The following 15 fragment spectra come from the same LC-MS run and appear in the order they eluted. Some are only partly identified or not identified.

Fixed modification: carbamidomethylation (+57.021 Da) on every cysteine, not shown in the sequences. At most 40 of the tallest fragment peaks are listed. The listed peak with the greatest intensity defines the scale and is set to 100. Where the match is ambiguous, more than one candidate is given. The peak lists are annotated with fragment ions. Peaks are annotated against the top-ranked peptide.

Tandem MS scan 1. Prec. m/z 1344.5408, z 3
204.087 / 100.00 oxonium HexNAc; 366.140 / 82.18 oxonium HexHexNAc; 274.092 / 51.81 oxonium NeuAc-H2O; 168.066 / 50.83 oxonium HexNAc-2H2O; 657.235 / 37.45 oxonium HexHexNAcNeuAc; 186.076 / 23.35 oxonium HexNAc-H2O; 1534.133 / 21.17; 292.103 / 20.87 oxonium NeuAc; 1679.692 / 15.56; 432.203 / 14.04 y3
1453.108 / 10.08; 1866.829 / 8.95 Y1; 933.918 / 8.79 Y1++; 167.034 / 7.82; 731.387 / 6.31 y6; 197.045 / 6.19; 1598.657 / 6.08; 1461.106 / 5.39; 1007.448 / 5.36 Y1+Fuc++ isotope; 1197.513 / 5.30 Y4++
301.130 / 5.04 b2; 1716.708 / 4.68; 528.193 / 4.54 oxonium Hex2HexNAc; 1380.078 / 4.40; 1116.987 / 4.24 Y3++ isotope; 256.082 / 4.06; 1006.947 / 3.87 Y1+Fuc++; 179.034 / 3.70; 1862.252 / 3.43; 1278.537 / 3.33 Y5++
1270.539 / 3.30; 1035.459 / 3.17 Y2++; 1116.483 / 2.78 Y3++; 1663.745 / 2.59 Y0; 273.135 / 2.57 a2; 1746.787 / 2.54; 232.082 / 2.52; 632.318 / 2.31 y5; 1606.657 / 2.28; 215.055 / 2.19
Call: HYTNSSQDVTVPCR, glycosylated (about 2368 Da of glycan, composition uncertain)
Conf.: 0.90

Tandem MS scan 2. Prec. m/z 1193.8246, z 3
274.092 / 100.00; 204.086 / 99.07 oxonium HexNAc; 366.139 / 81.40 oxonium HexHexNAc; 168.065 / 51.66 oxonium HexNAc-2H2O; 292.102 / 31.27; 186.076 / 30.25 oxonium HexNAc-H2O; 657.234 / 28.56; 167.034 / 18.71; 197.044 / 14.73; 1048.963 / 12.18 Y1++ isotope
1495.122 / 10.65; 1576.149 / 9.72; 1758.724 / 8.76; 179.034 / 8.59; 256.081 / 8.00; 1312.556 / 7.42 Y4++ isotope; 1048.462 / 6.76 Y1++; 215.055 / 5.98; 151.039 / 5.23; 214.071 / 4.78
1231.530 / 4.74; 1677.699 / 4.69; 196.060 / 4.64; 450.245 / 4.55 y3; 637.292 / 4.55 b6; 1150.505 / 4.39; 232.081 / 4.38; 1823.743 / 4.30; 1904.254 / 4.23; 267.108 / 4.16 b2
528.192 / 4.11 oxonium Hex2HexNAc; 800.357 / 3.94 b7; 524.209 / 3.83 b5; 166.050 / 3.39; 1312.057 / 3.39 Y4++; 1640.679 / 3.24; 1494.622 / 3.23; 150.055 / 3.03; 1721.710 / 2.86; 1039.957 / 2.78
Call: EHEGAIYPDNTTDFQR with an N-glycan of about 1687 Da, composition not settled
Conf.: 0.90

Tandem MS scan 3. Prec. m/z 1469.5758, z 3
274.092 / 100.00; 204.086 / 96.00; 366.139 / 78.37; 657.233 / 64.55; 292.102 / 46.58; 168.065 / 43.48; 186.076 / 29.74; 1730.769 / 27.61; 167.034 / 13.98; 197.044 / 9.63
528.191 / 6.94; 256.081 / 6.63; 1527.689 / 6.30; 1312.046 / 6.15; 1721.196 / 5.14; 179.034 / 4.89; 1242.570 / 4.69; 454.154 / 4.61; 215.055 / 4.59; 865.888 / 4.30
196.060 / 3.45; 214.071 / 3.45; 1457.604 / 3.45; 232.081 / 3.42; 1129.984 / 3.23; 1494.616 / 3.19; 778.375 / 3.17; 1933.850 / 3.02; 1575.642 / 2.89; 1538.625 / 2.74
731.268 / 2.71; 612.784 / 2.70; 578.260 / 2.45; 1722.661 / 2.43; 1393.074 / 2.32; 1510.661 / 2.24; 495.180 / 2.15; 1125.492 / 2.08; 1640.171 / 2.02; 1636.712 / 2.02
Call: no reliable match

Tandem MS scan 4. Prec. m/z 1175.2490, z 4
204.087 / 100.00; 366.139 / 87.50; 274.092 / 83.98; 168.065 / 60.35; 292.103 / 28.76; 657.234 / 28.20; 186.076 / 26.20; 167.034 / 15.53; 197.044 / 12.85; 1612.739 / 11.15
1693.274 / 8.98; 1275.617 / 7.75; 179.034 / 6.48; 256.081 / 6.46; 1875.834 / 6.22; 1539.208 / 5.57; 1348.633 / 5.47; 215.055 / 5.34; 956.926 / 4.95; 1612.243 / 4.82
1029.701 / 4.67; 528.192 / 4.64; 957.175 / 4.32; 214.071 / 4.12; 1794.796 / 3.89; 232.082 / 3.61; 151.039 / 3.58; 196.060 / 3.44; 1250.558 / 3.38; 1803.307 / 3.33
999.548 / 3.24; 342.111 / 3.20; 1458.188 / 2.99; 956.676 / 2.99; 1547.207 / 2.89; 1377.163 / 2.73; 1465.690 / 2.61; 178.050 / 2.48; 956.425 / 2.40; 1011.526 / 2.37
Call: unassigned

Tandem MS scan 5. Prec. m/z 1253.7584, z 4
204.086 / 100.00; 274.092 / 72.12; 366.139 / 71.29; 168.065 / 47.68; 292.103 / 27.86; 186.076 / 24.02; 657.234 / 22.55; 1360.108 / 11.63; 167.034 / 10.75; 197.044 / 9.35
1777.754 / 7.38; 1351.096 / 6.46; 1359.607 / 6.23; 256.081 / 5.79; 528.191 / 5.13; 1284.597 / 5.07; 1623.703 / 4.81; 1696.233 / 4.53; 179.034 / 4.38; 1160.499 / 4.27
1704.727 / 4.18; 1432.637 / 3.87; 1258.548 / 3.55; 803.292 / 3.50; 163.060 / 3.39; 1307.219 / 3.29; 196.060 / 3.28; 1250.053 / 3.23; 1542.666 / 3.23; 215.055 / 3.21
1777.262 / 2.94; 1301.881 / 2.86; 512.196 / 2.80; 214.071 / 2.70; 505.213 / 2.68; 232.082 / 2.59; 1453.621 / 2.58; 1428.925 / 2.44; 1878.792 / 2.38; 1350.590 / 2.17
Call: unassigned

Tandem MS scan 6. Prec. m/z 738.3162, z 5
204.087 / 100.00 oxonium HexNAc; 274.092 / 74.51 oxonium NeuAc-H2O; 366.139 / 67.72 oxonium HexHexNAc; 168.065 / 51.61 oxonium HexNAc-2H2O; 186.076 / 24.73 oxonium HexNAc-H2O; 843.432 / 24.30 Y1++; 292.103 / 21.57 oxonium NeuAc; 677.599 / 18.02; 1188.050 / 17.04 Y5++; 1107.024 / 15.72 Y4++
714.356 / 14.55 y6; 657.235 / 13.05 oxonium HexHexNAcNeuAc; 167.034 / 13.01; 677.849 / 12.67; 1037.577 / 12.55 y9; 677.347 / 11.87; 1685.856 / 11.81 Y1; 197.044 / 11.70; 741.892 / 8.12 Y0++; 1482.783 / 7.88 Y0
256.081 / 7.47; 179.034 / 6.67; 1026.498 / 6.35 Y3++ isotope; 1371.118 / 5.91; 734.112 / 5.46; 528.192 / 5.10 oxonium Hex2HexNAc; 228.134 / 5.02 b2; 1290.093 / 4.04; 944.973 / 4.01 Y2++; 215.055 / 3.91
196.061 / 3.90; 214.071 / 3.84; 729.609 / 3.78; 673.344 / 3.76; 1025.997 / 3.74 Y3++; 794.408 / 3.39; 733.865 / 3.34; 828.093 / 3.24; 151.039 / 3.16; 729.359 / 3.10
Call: N(+2204.77)LSMPLLPADFHK
Conf.: 0.90
Matched intensity: 79%; Residues whose order the peaks leave open: N1-L2, S3-M4, P5-L7, P8-K13

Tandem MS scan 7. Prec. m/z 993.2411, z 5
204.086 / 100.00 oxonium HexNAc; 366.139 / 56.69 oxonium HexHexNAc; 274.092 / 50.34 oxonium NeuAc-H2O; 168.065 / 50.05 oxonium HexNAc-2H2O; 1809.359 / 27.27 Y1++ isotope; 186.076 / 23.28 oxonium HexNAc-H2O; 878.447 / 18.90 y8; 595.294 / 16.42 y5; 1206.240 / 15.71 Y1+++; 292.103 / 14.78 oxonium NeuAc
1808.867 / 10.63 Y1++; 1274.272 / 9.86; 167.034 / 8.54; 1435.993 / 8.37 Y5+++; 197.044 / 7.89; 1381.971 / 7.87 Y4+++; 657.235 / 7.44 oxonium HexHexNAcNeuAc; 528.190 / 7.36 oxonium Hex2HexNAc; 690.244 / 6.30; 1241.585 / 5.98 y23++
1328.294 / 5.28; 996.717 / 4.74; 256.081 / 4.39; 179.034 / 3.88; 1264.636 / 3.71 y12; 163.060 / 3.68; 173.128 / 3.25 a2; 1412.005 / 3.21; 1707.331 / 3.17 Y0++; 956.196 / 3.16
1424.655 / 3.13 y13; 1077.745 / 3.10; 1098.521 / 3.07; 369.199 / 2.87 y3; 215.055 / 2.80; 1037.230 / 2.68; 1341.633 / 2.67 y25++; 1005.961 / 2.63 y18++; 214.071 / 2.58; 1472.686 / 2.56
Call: SLGNVNFTVSAEALESQELCGTEVPSVPEHGR plus an N-glycan near 1549 Da; its composition is open
Conf.: 0.90

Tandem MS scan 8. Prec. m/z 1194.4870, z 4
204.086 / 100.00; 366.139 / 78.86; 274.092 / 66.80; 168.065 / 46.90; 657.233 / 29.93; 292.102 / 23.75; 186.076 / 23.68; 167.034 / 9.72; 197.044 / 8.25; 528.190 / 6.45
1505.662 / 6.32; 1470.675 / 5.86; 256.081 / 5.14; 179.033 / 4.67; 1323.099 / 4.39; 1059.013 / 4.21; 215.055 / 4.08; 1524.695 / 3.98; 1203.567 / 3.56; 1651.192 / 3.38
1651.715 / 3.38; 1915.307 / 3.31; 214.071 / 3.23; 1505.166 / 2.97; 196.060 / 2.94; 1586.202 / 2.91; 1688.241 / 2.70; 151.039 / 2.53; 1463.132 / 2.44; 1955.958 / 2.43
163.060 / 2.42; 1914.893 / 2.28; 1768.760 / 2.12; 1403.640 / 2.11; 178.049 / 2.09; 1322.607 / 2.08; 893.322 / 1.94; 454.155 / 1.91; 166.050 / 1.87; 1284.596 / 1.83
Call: no confident match

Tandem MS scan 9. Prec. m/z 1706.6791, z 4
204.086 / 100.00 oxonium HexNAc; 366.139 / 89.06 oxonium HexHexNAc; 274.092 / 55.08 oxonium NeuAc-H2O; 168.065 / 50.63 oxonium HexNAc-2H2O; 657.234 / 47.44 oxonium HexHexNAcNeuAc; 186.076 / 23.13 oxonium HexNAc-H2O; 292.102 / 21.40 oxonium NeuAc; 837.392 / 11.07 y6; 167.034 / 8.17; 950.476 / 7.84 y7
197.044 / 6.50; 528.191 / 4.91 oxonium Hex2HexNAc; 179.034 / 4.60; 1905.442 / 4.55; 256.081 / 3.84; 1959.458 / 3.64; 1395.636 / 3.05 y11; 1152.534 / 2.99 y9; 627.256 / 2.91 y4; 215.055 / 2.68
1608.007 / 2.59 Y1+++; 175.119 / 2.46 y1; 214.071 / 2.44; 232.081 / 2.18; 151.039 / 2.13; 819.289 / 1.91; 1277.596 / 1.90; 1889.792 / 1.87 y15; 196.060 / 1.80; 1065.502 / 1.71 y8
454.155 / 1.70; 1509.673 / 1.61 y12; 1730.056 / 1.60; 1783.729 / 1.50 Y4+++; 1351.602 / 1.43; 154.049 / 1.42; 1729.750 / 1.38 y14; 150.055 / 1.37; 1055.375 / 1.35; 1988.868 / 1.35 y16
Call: LN(+2204.77)DTLDYECHDGYESNTGSTTGSIVCGYNGWSDLPICYER
Conf.: 0.90
Matched intensity: 89%; Residues whose order the peaks leave open: L1-I24, G27-Y28, G30-W31, P35-I36, C37-E39

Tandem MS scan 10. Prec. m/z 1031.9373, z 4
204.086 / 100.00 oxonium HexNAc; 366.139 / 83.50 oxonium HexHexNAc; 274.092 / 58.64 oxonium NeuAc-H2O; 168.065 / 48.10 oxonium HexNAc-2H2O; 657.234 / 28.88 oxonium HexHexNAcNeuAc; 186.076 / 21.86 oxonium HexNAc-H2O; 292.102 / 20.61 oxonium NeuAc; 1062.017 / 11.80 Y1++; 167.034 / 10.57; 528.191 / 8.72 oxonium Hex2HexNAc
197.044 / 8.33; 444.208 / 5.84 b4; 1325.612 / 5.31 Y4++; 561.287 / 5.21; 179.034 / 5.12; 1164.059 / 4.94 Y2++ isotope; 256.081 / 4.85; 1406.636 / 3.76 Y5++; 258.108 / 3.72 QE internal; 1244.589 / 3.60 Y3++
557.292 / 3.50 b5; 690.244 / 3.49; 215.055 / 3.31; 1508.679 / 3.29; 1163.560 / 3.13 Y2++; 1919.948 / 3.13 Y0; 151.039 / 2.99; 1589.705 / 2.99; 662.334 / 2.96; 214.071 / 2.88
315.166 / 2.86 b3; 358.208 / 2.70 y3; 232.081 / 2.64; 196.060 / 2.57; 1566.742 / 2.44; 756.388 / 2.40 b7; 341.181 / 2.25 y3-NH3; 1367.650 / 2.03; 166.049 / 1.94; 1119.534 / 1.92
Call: SVQEIQATFFYFTPN(+2204.77)K
Conf.: 0.90
Matched intensity: 86%; Residues whose order the peaks leave open: S1-Q3, Q6-A7, T8-T13, P14-K16

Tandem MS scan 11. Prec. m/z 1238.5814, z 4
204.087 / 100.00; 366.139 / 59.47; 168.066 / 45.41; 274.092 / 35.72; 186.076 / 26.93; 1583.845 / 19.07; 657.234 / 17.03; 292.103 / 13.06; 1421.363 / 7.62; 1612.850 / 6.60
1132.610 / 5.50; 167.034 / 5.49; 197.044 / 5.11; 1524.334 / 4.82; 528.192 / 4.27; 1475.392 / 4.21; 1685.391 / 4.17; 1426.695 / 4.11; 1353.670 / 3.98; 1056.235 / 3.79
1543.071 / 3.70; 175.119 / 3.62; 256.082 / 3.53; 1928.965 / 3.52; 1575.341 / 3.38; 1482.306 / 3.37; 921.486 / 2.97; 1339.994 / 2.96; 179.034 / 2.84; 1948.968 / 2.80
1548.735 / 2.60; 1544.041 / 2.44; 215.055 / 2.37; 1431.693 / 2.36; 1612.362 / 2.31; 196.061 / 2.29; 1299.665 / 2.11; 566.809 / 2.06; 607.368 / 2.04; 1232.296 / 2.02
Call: not identified

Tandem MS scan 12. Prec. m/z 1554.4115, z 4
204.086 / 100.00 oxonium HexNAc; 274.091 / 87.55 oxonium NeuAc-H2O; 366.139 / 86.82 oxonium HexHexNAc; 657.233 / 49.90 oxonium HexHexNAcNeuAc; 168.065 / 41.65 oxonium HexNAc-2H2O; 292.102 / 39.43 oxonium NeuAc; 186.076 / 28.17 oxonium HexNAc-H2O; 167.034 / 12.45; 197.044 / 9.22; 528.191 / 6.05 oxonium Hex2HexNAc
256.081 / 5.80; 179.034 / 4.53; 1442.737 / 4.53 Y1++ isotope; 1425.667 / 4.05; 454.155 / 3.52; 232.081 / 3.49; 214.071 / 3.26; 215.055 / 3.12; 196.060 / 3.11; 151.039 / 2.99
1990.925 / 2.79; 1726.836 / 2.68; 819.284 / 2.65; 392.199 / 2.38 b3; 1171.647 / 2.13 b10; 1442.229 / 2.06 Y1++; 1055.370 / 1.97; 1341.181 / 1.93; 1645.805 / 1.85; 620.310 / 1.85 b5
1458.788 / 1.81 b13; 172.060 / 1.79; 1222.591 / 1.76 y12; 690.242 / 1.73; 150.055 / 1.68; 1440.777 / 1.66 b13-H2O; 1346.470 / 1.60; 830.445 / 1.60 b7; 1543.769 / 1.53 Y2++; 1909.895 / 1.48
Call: MLFVEPILEVSSLPTTNSTTNSATK with an N-glycan of about 3534 Da, composition not settled
Conf.: 0.90

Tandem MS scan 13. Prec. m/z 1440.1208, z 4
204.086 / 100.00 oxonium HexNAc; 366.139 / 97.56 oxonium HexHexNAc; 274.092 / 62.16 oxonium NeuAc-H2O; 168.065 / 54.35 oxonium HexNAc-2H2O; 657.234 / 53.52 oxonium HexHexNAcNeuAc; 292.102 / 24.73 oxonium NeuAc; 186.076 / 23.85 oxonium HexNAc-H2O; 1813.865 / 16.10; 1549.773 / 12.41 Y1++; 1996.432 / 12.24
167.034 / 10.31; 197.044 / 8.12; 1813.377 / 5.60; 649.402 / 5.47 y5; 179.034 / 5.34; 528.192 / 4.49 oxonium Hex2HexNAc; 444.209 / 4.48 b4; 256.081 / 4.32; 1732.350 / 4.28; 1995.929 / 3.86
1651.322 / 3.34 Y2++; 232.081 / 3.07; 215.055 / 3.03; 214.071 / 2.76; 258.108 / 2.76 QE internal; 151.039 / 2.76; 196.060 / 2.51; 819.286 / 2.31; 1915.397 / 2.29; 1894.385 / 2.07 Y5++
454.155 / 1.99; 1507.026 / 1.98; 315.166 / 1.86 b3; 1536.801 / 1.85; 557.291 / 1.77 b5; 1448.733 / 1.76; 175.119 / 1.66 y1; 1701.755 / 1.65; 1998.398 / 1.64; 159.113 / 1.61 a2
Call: SVQEIQATFFYFTPN(+2861.00)KTEDTIFLR via the M+1 peak
Conf.: 0.90
Matched intensity: 82%; Residues whose order the peaks leave open: S1-Q3, Q6-D19, T20-L23

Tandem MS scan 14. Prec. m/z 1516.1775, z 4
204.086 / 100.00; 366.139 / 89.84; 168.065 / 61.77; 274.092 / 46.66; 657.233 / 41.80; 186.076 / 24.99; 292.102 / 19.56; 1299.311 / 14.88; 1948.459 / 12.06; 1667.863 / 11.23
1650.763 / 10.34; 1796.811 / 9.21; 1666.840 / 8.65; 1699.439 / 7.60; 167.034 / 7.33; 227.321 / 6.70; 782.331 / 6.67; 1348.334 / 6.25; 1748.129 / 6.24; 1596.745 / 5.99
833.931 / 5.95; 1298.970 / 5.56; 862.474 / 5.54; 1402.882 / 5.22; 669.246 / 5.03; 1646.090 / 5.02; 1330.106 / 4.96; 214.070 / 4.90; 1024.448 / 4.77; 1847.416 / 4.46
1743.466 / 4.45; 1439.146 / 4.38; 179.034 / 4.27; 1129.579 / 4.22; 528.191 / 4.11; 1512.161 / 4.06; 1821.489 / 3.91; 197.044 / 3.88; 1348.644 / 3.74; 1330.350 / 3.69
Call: none found

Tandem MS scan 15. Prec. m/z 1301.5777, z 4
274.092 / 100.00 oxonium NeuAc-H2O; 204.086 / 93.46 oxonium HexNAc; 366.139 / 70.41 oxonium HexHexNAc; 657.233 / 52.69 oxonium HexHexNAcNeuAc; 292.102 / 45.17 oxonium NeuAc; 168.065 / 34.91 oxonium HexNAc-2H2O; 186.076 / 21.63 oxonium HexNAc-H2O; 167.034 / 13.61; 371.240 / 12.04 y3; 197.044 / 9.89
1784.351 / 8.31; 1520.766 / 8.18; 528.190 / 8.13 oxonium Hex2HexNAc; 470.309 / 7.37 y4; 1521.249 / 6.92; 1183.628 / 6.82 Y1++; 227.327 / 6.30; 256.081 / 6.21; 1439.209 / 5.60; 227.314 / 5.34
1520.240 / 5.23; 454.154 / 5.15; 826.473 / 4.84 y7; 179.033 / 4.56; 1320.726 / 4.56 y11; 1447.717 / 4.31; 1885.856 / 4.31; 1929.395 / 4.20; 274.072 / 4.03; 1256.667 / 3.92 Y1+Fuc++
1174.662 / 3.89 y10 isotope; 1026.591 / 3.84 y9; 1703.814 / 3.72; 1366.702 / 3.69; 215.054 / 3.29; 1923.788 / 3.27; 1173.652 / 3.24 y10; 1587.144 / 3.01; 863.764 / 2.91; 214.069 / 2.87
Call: VSNQTLSLFFTVLQDVPVR carrying about 3040 Da of N-glycan of unsettled composition
Conf.: 0.90

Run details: Proteins were subjected to digestion with trypsin. Ion dissociation was performed by HCD.